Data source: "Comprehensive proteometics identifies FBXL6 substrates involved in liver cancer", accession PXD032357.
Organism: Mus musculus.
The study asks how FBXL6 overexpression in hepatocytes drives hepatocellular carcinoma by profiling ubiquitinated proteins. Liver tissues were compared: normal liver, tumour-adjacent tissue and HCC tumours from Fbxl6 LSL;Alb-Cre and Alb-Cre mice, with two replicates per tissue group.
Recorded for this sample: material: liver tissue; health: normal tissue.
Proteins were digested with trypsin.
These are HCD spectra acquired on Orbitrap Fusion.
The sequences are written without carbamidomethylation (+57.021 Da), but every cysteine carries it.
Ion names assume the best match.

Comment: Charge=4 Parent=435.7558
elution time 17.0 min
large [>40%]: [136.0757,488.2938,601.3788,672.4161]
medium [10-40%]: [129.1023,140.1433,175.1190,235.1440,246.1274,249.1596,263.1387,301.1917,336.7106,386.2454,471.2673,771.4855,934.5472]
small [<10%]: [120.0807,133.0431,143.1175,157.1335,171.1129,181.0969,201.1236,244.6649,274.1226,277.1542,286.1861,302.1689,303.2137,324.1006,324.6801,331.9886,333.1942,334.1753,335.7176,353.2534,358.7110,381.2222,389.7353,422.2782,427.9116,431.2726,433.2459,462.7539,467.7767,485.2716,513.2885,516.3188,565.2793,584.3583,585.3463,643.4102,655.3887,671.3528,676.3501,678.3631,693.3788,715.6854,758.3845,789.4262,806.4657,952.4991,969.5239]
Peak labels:
- 129.1023: b2++
- 133.0431: imm C(cam)
- 136.0757: imm Y
- 143.1175: internal-VA-CO
- 171.1129: internal-VA
- 175.1190: y1
- 235.1440: internal-YV-CO
- 246.1274: internal-CI-CO
- 249.1596: internal-LY-CO
- 263.1387: internal-YV
- 274.1226: internal-CI
- 277.1542: internal-LY
- 286.1861: y2-NH3
- 301.1917: y5++
- 303.2137: y2
- 324.1006: internal-YC
- 334.1753: internal-YVA
- 336.7106: y6++
- 353.2534: b3-NH3
- 386.2454: y7++
- 431.2726: y3
- 467.7767: y8++
- 471.2673: y4-NH3
- 488.2938: y4
- 516.3188: b4-NH3
- 565.2793: internal-KLYC
- 601.3788: y5
- 655.3887: y6-NH3
- 672.4161: y6
- 676.3501: b5-NH3
- 693.3788: b5
- 771.4855: y7
- 789.4262: b6-NH3
- 806.4657: b6
- 934.5472: y8
- 952.4991: b7-NH3
- 969.5239: b7
Best hit: KKLYCIYVAIGQKR
Estimated probability: 99%
PTMs: only the fixed ones
Elemental formula: C80H134N22O19S
Calculated monoisotopic mass: 1738.9916 Da
Error: +1.4 ppm
Matched intensity: 83%
Protein: ATP synthase F(1) complex subunit alpha, mitochondrial (Atp5f1a, Q03265)